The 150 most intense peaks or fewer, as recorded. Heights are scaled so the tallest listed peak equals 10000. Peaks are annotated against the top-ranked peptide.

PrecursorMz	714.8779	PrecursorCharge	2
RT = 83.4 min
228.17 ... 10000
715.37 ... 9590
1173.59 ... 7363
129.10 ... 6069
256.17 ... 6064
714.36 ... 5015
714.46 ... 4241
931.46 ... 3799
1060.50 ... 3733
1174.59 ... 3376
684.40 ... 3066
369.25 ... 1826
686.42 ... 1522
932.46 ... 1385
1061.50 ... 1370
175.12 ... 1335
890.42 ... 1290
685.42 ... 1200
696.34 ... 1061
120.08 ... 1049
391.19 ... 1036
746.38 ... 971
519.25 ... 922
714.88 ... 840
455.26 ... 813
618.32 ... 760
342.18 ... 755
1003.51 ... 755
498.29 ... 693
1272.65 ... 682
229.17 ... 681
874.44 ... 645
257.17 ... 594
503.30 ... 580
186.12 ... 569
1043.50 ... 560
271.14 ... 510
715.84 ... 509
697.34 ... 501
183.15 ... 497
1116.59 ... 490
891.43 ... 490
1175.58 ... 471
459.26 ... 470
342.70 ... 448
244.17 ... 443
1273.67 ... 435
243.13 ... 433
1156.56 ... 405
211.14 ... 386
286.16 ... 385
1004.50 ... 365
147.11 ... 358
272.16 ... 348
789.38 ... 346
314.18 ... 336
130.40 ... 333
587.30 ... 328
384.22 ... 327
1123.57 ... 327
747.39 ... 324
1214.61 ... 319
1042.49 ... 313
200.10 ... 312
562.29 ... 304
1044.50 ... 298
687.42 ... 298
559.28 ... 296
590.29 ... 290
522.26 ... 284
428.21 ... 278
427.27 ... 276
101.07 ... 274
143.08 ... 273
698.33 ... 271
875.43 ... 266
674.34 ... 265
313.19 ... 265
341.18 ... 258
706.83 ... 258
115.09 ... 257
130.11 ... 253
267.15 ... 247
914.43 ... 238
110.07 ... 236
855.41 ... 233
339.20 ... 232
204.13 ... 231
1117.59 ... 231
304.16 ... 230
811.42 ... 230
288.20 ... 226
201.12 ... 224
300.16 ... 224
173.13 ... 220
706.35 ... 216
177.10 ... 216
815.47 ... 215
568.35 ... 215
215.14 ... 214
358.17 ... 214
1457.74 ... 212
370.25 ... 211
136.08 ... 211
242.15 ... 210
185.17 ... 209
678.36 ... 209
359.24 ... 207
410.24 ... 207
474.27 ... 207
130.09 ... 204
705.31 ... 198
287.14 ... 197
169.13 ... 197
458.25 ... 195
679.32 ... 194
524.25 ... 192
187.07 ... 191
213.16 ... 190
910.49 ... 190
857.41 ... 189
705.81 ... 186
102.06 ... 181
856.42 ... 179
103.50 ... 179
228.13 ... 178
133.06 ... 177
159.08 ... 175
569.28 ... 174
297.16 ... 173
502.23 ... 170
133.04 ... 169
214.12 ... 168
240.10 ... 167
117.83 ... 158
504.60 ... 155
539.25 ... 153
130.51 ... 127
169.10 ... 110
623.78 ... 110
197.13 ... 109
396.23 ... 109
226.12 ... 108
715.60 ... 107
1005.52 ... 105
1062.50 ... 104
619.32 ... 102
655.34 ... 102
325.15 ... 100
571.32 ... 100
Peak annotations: y1 (175.12); y2 (304.16); y3 (391.19); y4 (519.25); y5 (618.32); y6 (746.38); y7 (874.44); y8 (931.46); y9 (1060.50); y10 (1173.59); y10^2 (587.30); y11 (1272.65); b2 (256.17); b3 (369.25); b4 (498.29); b7 (811.42); b8 (910.49); y2-NH3 (287.14); y4-NH3 (502.23); y7-NH3 (857.41); y8-NH3 (914.43); y9-H2O (1042.49); y10-NH3 (1156.56); a1 (129.10); a2 (228.17); parent^2 (714.88); int(EG-CO) (159.08); int(VL-CO) (185.17); int(EG) (187.07); int(VL) (213.16); int(LE-CO) (215.14); int(QV) (228.13); int(LE) (243.13); int(LEG) (300.16); int(LEGQ) (428.21); immonium Q (101.07); immonium E (102.06); a1 13C (130.11); a2 13C (229.17); b2 13C (257.17); b3 13C (370.25); y5 13C (619.32); y6 13C (747.39); y8 13C (932.46); y9 13C (1061.50); y9 13C2 (1062.50); y10 13C (1174.59); y10 13C2 (1175.58); y11 13C (1273.67)
Candidate peptides:
1. [+57.0215]-VVLEGQQVQSER (80%)
2. another sequence or form (20%)
Precursor neutral mass: 1427.741 Da

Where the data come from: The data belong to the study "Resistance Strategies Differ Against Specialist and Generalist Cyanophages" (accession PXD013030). Enzyme used for proteolysis: trypsin. How were the spectra acquired? On Q Exactive, using HCD.